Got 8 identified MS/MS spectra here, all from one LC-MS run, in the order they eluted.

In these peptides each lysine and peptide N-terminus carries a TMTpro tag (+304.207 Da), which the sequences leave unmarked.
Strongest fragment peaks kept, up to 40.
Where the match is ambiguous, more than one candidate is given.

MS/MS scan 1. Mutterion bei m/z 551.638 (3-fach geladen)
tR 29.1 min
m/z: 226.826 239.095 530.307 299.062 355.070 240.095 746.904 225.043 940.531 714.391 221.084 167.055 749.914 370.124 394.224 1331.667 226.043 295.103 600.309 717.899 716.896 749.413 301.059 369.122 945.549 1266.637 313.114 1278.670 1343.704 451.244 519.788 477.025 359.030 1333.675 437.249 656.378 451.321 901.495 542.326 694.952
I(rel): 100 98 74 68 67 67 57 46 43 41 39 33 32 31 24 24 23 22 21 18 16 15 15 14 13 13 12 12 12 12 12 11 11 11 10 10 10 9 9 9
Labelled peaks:
451.321	y1+ +K
394.224	b4++
901.495	b5+ +N
451.244	b5++
530.307	parent-CH4SO+++
Sequences that fit:
1. RPNDNPGM[Oxidation]K, probability 90%

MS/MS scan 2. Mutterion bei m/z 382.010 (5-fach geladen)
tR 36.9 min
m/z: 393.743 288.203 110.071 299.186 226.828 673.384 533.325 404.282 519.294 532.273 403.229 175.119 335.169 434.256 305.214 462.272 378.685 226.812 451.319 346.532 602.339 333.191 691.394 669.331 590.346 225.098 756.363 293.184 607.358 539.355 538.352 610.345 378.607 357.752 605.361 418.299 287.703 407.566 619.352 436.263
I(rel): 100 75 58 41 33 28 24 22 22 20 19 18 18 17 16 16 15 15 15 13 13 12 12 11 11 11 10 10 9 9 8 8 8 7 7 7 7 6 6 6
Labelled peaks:
175.119	y1+ +R
288.203	y2+ +I
403.229	y3+ +D
532.273	y4+ +E
669.331	y5+ +H
335.169	y5++
756.363	y6+ +S
378.685	y6++
418.299	b1+ +L
287.703	b2++ +R
393.743	b4++ +PD
462.272	b5++ +H
519.294	b6++ +N
346.532	b6+++
619.352	b8++ +LS
610.345	b8-H2O++
378.607	parent-NH3^5
225.098	int SH
110.071	imm H
305.214	tag ion
Sequences that fit:
1. LRPDHNLSHEDIR, probability 99%

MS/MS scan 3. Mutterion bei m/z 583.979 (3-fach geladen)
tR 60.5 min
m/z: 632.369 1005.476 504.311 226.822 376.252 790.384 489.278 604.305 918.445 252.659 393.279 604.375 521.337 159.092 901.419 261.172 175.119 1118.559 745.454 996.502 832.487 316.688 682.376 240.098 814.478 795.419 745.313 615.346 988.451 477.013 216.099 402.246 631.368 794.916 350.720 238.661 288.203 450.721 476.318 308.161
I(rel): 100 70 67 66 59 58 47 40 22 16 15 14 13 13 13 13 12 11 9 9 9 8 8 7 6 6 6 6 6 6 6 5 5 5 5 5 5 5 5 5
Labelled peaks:
175.119	y1+ +R
288.203	y2+ +L
402.246	y3+ +N
489.278	y4+ +S
604.305	y5+ +D
790.384	y6+ +W
918.445	y7+ +Q
1005.476	y8+ +S
1118.559	y9+ +I
376.252	b1+ +A
504.311	b2+ +Q
632.369	b3+ +Q
745.454	b4+ +I
832.487	b5+ +S
901.419	y7-NH3+
450.721	y7-H2O++
988.451	y8-NH3+
615.346	b3-NH3+
814.478	b5-H2O+
476.318	a2+
604.375	a3+
216.099	int SQ
159.092	imm W
Sequences that fit:
1. AQQISQWDSNLR, probability 99%

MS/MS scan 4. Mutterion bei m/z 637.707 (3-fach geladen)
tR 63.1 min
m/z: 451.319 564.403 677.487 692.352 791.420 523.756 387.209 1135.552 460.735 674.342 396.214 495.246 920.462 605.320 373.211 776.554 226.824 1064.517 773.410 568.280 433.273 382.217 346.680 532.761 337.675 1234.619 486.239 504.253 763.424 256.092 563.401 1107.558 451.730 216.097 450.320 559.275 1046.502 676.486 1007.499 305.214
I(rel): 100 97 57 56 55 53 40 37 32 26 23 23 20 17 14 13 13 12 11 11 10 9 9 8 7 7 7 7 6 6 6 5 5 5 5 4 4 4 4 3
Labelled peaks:
451.319	y1+ +K
564.403	y2+ +I
677.487	y3+ +L
776.554	y4+ +V
433.273	b1+ +Q
605.320	b3+ +GD
692.352	b4+ +S
791.420	b5+ +V
920.462	b6+ +E
1007.499	b7+ +S
1064.517	b8+ +G
1135.552	b9+ +A
1234.619	b10+ +V
674.342	b4-H2O+
773.410	b5-H2O+
1046.502	b8-H2O+
763.424	a5+
1107.558	a9+
216.097	int SGA
305.214	tag ion
Sequences that fit:
1. QGDSVESGAVLIK, probability 99%

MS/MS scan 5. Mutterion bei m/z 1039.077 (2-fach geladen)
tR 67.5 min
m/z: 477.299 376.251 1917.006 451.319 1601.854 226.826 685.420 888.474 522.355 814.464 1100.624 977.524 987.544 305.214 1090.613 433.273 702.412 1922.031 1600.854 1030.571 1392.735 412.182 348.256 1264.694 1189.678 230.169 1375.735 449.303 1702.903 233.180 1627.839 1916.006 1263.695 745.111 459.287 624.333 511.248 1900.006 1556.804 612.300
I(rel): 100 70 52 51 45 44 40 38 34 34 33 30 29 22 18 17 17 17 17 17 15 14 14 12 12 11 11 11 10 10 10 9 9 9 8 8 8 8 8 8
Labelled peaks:
451.319	y1+ +K
522.355	y2+ +A
685.420	y3+ +Y
814.464	y4+ +E
977.524	y5+ +Y
1090.613	y6+ +L
1189.678	y7+ +V
1375.735	y9+ +GE
1600.854	y11+ +PQ
376.251	b1+ +A
477.299	b2+ +T
702.412	b4+ +PQ
888.474	b6+ +GE
987.544	b7+ +V
1100.624	b8+ +L
1263.695	b9+ +Y
1392.735	b10+ +E
459.287	b2-H2O+
348.256	a1+
449.303	a2+
1030.571	parent-NH3++
412.182	int PQGE
511.248	int PQGEV
624.333	int PQGEVL
305.214	tag ion
1264.694	b9+ isotope
Sequences that fit:
1. ATPQGEVLYEYAK, probability 99%

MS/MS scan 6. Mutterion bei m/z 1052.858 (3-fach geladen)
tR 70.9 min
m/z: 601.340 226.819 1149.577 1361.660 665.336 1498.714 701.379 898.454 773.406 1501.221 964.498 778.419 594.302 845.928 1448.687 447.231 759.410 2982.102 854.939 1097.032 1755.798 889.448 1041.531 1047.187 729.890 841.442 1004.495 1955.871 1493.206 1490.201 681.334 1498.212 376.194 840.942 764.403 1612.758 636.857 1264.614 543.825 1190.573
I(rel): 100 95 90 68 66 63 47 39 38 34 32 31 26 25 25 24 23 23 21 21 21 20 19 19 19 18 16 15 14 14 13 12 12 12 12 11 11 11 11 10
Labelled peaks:
376.194	y3+ +SNR
447.231	y4+ +A
594.302	y5+ +F
665.336	y6+ +A
778.419	y7+ +I
964.498	y8+ +W
1149.577	y10+ +GQ
1264.614	y11+ +D
1361.660	y12+ +P
681.334	y12++
1448.687	y13+ +S
1755.798	y16+ +GSY
543.825	b4++
601.340	b5++ +D
636.857	b6++ +A
701.379	b7++ +E
729.890	b8++ +G
773.406	b9++ +S
854.939	b10++ +Y
898.454	b11++ +S
1004.495	b13++ +PD
1097.032	b15++ +GQ
764.403	b9-H2O++
845.928	b10-H2O++
889.448	b11-H2O++
1047.187	parent-NH3+++
Sequences that fit:
1. EKGYDAEGSYSPDGQWIAFASNR, probability 98%

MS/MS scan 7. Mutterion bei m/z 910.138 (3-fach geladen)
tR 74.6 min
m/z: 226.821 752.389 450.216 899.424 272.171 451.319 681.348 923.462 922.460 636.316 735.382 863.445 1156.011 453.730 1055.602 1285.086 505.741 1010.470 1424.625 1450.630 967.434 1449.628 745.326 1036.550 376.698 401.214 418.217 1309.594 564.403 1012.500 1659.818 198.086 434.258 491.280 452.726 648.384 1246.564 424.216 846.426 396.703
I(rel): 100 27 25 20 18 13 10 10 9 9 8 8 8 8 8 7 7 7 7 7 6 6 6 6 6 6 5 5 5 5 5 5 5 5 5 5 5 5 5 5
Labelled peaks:
451.319	y1+ +K
564.403	y2+ +L
1055.602	y6+
636.316	b3+ +DES
735.382	b4+ +V
863.445	b6+ +GA
1010.470	b7+ +M[Oxidation]
Sequences that fit:
1. DESVGAM[Oxidation]VSYQSVTFDQLK, probability 90%

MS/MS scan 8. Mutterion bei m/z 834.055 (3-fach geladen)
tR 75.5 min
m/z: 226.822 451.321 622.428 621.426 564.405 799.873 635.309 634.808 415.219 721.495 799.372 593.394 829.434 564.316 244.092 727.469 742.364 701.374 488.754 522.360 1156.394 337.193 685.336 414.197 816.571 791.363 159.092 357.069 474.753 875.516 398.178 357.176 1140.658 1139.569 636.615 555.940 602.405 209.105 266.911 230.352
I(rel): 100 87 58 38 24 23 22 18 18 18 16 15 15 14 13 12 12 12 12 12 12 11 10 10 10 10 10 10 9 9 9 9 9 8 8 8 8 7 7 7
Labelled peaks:
564.316	b3+ +MAG
701.374	b4+ +H
829.434	b5+ +Q
415.219	b5++
488.754	b6++ +F
1139.569	b7+ +Y
634.808	b8++ +E
685.336	b9++ +T
799.372	b11++ +NN
357.176	int NIE
159.092	imm W
635.309	b8++ isotope
799.873	b11++ isotope
Sequences that fit:
1. MAGHQFYETNNIEDWNLN, probability 99%

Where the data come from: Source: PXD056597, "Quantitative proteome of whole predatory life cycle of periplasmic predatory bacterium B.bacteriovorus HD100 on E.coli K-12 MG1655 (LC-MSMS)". The sample derives from Bdellovibrio bacteriovorus HD100. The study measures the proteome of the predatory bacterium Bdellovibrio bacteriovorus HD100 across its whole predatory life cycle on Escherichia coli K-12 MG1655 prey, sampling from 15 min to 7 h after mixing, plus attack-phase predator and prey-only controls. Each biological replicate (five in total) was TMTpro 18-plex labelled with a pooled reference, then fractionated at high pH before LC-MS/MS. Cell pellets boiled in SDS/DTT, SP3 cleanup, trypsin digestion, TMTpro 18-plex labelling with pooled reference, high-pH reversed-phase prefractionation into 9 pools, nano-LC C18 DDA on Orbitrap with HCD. Conditions of this sample: strain: HD100 and K-12 MG1655; material: cell pellet; genotype: wild type; medium: Ca/HEPES buffer. Proteolysis was carried out with trypsin. Data acquired on Orbitrap Fusion Lumos.